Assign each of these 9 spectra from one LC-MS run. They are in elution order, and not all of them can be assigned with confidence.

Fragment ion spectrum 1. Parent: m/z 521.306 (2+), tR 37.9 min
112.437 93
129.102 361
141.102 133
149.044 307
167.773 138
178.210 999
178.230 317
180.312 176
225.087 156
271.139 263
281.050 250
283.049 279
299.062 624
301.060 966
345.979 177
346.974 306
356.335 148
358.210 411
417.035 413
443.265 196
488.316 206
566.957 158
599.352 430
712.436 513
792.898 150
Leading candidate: SK[+114.0429]LGLAPNK
Estimated probability: 0.90
Annotated peaks: 358.210: y3 | 599.352: y6 | 712.436: y7 | 443.265: b3 | 129.102: y1-H2O

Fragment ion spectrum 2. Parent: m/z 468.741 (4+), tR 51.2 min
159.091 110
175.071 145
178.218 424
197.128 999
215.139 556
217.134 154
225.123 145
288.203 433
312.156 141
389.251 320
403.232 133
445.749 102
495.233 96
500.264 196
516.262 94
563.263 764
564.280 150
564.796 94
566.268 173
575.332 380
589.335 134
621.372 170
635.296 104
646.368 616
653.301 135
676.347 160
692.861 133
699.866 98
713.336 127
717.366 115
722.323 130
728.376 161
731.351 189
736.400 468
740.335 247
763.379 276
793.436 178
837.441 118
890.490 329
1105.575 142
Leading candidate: EISSAAAHSQPFAWK[+114.0429]K
Estimated probability: 0.98
Annotated peaks: 389.251: y2 | 575.332: y3 | 646.368: y4 | 793.436: y5 | 890.490: y6 | 445.749: y6++ | 1105.575: y8 | 692.861: y11++ | 728.376: y12++ | 763.379: y13-NH3++ | 225.123: b2-H2O | 312.156: b3-H2O | 215.139: a2 | 500.264: internal-AWK[+114.0429] | 159.091: immonium W

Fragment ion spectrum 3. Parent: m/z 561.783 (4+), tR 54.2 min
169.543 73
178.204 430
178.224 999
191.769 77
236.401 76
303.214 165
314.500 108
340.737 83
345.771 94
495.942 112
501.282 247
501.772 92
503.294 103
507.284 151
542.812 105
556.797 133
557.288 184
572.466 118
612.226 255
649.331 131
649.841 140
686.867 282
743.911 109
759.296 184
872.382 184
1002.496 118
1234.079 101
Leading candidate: HTDEEFLK[+114.0429]QASSQKPAWK
Estimated probability: 0.85
Alternative assignments: HTDEEFLKQASSQK[+114.0429]PAWK (confidence 0.05)
Annotated peaks under the best match: 501.282: y4 | 501.772: y9++ | 686.867: y11++ | 495.942: y12+++ | 612.226: b5 | 759.296: b6 | 872.382: b7 | 556.797: y10-H2O++ | 503.294: internal-FLK[+114.0429]

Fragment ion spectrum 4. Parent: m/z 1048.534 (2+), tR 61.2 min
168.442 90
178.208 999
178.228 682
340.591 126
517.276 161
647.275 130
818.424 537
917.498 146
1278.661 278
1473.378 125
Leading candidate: LIGNESK[+114.0429]GEHVPGFC[+57.0215]LPK
Estimated probability: 0.60
Annotated peaks: 517.276: y4 | 818.424: y7 | 917.498: y8 | 1278.661: b11

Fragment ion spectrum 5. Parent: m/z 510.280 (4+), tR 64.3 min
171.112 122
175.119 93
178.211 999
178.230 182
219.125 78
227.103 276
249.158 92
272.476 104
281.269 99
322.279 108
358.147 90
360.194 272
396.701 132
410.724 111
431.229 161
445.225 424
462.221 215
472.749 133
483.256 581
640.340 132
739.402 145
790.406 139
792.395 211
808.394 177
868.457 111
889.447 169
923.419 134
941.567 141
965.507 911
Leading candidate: GISTK[+114.0429]PVYIPEVELNHK
Estimated probability: 0.90
Annotated peaks: 640.340: y5 | 739.402: y6 | 868.457: y7 | 965.507: y8 | 483.256: y8++ | 360.194: y9+++ | 171.112: b2

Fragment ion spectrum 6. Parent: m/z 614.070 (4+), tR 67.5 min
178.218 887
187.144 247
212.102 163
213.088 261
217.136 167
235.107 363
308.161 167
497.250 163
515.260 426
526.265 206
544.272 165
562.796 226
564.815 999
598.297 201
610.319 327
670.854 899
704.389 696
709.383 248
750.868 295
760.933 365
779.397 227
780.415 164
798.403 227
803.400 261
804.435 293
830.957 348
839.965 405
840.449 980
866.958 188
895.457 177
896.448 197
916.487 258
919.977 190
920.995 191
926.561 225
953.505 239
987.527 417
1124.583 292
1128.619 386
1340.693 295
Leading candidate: QTISNAC[+57.0215]GTIGLIHAIANNK[+114.0429]DK
Estimated probability: 0.80
Alternative assignments: QTISNAC[+57.0215]GTIGLIHAIANNKDK[+114.0429] (confidence 0.10)
Annotated peaks under the best match: 803.400: y6 | 916.487: y7 | 987.527: y8 | 1124.583: y9 | 562.796: y9++ | 704.389: y12++ | 760.933: y13++ | 839.965: y15++ | 919.977: y16++ | 544.272: b5 | 830.957: y15-H2O++ | 212.102: b2-H2O | 213.088: b2-NH3 | 526.265: b5-H2O

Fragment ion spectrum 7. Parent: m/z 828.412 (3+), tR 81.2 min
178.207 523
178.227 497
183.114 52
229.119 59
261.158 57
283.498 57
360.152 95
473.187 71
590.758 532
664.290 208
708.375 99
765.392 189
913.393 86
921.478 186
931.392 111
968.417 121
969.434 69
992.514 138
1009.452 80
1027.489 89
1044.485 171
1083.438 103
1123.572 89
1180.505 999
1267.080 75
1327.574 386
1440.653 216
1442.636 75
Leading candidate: ANK[+114.0429]EILDEAYVMAGVGSPYVSR
Estimated probability: 0.90
Annotated peaks: 708.375: y6 | 765.392: y7 | 921.478: y9 | 992.514: y10 | 1123.572: y11 | 1027.489: b8

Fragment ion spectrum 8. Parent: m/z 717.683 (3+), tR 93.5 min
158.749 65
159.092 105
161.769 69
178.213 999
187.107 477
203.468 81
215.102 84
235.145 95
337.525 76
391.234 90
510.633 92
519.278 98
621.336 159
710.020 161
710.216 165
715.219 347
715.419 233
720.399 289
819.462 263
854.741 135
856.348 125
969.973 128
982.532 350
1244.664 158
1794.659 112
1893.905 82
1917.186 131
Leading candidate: DVYDDGK[+114.0429]YVYVVTELMK
Estimated probability: 0.90
Annotated peaks: 391.234: y3 | 621.336: y5 | 720.399: y6 | 819.462: y7 | 982.532: y8 | 1244.664: y10 | 215.102: b2 | 187.107: a2

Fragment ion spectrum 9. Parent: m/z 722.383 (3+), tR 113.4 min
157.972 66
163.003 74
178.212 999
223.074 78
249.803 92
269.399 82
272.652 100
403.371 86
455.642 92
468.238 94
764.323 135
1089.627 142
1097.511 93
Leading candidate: AGPFDEFQIATMLK[+114.0429]EILK
Estimated probability: 0.55
Alternative assignments: AGPFDEFQIATMLKEILK[+114.0429] (confidence 0.05)
Annotated peaks under the best match: 1089.627: y8 | 764.323: b7

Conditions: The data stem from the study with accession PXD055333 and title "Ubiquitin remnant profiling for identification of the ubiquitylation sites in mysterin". Source organism: Homo sapiens. Sample details: strain: HEK293T; material: cells; genotype: mysterin RING finger mutant (H4014N) overexpression; extract: K-ε-GG ubiquitin remnant peptide enrichment. Digest: trypsin. Acquisition details: instrument Orbitrap Fusion Lumos, fragmentation HCD.